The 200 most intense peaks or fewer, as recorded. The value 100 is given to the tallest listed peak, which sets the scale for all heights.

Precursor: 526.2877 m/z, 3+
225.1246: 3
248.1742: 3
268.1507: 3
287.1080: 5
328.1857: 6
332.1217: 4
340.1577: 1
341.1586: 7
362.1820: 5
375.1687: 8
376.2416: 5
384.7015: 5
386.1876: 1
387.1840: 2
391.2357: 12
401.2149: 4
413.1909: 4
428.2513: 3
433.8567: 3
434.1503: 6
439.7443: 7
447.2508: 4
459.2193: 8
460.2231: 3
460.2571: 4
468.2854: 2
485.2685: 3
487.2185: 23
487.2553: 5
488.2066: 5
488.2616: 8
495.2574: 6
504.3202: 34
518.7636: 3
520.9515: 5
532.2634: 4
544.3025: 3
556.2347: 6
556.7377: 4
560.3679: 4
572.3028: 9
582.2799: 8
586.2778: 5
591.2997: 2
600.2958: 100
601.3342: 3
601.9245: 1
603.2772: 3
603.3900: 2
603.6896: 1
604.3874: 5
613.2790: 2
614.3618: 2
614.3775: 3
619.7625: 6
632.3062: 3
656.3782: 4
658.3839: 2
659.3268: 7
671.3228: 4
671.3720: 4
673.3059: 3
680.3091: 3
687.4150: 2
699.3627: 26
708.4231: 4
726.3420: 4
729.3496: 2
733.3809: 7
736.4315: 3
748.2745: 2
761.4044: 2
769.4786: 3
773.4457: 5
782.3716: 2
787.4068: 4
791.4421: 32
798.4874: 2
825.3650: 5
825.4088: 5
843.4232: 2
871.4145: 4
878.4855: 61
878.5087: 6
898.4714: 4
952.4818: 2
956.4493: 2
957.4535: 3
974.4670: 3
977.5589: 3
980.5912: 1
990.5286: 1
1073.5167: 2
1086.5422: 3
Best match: DGKGEIVSGMVLMLK [very high]
PTMs: none
Formula: C68H121N17O21S2
Share of listed intensity explained: 60%
Cleavages seen: 9 of 14
Precursor neutral mass: 1575.841 Da
Stretches of unproven order: D1-E5, L14-K15
Marked peaks: 391.24 -> y3 +MLK | 504.32 -> y4 +L | 603.39 -> y5 +V | 791.44 -> y7 +GM | 878.49 -> y8 +S | 439.74 -> y8++ | 977.56 -> y9 +V | 487.22 -> b5 | 600.30 -> b6 +I | 699.36 -> b7 +V | 843.42 -> b9 +SG | 974.47 -> b10 +M | 1073.52 -> b11 +V | 659.33 -> b13++ +LM | 601.33 -> y11-H2O++ | 340.16 -> b4-H2O | 582.28 -> b6-H2O | 384.70 -> b8-H2O++ | 825.41 -> b9-H2O | 956.45 -> b10-H2O | 957.45 -> b10-NH3 | 459.22 -> a5 | 572.30 -> a6 | 671.37 -> a7 | 375.17 -> int(VSGM) | 428.25 -> int(KGEI) | 460.22 -> a5 isotope

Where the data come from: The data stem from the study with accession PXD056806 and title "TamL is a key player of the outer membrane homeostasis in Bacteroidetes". Source organism: Flavobacterium johnsoniae. The sample: medium: CYE medium. The digest was prepared with trypsin. Spectra were acquired on timsTOF Pro.